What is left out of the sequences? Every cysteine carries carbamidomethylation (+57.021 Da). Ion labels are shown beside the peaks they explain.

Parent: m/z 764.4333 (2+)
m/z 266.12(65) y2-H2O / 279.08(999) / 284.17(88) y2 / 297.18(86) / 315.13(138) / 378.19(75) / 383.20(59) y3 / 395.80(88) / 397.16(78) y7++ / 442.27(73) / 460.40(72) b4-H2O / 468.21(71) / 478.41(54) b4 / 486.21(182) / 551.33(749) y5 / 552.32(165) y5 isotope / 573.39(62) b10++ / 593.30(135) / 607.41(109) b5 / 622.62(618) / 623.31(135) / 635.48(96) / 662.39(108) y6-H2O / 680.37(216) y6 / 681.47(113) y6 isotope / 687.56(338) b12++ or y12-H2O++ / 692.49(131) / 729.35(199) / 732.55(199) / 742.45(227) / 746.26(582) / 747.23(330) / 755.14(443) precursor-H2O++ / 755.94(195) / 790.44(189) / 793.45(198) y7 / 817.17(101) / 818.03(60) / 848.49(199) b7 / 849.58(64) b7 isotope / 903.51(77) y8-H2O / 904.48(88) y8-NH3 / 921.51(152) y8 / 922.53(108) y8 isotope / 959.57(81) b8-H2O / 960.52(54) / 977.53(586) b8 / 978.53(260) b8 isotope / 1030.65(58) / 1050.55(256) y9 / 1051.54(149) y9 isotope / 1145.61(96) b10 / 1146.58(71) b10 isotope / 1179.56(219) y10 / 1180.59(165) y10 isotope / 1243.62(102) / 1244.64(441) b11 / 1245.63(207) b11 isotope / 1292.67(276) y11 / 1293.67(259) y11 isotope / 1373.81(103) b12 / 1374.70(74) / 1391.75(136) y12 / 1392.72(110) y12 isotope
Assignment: K[Label:13C(6)15N(2)]VIEEQLEPAVEK[Label:13C(6)15N(2)], 99%
Modified residues: a heavy SILAC label on K1 and a heavy SILAC label on K13; Formula: C55[13C]12H114N12[15N]4O23; Error: -0.4 ppm; Bonds covered: 11 of 12; Protein match: Leucine-rich PPR motif-containing protein, mitochondrial (LRPPRC, P42704); Protein positions: 1224-1236; Species: Homo sapiens; Neutral mass: 1526.852 Da; Residues the ladder does not order: P9-A10

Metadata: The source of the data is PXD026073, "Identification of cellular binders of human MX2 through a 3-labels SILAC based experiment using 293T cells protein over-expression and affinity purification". The biological source of the sample is Homo sapiens. The study searches for cellular proteins that bind the interferon-induced antiviral protein MX2 in human 293T cells. Tagged MX2, MX1, the MX2 R11-13A mutant, GFP or GFP fused to the MX2 amino-terminal domain, or empty vector were over-expressed in cells labelled by 3-plex SILAC, affinity purified, pooled and compared by binding protein ratios. Sample details: strain: 293T; material: cell lysate; extract: streptavidin affinity purification. The protein sample was treated with trypsin for digestion. Tandem mass spectra were obtained on LTQ Orbitrap Velos. Fragment tolerance: 0.5 m/z.